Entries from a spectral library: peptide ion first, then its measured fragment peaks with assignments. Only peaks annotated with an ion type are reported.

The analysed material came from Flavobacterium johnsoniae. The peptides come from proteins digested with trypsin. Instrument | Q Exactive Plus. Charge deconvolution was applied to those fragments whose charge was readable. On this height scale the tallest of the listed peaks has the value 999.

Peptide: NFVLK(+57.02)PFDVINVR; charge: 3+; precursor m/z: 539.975
120.081; 309 (F immonium)
175.121; 59 (y1+)
186.123; 294 (internal NV-CO)
214.118; 35 (internal NV)
234.123; 364 (a2+)
244.108; 53 (b2-H2O+)
262.118; 113 (b2+)
299.208; 35 (internal LK(+57.02))
361.186; 48 (b3+)
388.231; 104 (y3+)
501.314; 173 (y4+)
550.297; 45 (b9-H2O++)
600.382; 126 (y5+)
715.411; 87 (y6+)
862.477; 59 (y7+)
959.529; 999 (y8+)
1144.644; 335 (y9+)
1257.735; 70 (y10+)
1356.798; 100 (y11+)
P(correct): 0.90

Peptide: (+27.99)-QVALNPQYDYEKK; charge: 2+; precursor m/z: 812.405
129.102; 116 (y1-H2O+)
136.076; 111 (Y immonium)
147.112; 118 (y1+)
157.061; 58 (b1+)
228.134; 111 (a2+)
256.129; 720 (b2+)
299.172; 88 (a3+)
327.166; 952 (b3+)
440.250; 190 (b4+)
592.786; 47 (y9++)
1070.517; 999 (y8+)
1167.528; 79 (y9-NH3+)
1184.549; 310 (y9+)
1297.650; 138 (y10+)
P(correct): 0.90